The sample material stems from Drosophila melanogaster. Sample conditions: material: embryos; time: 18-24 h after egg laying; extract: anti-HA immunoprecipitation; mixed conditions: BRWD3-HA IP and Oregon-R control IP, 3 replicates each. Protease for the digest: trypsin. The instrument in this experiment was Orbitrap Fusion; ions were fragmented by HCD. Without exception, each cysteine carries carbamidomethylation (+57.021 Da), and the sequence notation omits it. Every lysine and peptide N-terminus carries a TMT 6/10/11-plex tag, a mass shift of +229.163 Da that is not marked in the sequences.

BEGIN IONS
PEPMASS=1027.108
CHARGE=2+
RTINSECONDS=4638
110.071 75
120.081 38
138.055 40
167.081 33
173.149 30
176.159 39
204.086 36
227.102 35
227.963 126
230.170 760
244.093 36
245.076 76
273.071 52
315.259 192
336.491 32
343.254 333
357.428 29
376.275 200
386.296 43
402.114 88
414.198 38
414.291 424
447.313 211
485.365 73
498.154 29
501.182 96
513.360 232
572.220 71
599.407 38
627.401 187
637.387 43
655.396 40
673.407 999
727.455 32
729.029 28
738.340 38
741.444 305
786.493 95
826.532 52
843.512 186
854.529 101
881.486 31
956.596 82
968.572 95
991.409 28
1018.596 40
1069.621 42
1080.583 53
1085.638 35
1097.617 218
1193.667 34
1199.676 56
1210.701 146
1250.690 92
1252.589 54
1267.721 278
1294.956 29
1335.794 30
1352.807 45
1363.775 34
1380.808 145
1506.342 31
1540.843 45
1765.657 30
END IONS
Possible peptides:
* IAVNNLNELGIPEAK 99%
Molecular formula: C86[13C]8H159N21[15N]2O27
Monoisotopic mass: 2052.1985 Da
Explained intensity: 83%
Backbone bonds with an ion: 13 of 14
From protein: Kinesin-like protein (pav, Q8SXT9)
Measured neutral mass: 2052.201 Da
Residues the ladder does not order: P12-E13
Fragment ions: y(4) at 673.407; cleaved tag at 230.170; b(2) at 414.291; b(1) at 343.254; b(5) at 741.444; b(10) at 1267.721; b(3) at 513.360; b(8) at 1097.617; y(2) at 447.313; y(1) at 376.275; a(1) at 315.259; b(4) at 627.401; y(6) at 843.512; b(9) at 1210.701; b(11) at 1380.808; b(6) at 854.529; y(5) at 786.493; b(7) at 968.572; b(10)-NH3 at 1250.690; y(7) at 956.596; a(3) at 485.365; y(9) at 1199.676; b(8)-NH3 at 1080.583; a(6) at 826.532; a(11) at 1352.807; y(12) at 1540.843; a(2) at 386.296; a(8) at 1069.621; y(4)-H2O at 655.396; precursor-NH3 2+ at 1018.596; a(4) at 599.407; internal NELG at 414.198; internal NE at 244.093; internal PE at 227.102; y(8) at 1085.638; b(9)-NH3 at 1193.667; b(11)-NH3 at 1363.775